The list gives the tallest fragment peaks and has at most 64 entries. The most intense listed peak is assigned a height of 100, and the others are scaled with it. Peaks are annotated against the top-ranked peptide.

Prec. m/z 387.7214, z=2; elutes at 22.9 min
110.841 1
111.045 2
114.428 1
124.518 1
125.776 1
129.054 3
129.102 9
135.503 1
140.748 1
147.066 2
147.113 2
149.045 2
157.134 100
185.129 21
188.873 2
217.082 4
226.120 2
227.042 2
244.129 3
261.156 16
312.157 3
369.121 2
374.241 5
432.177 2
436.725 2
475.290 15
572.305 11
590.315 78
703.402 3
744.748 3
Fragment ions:
147.113	y1
261.156	y2
374.241	y3
475.290	y4
590.315	y5
703.402	y6
185.129	b2
129.102	y1-H2O
244.129	y2-NH3
572.305	y5-H2O
157.134	a2
217.082	DT internal
Rank 1: ALDTLNK (99%)
Error: -0.1 ppm
Intensity explained: 89%
Neutral mass: 773.428 Da

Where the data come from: Organism: Homo sapiens. Protein digestion was performed with trypsin. Spectra were acquired by HCD fragmentation.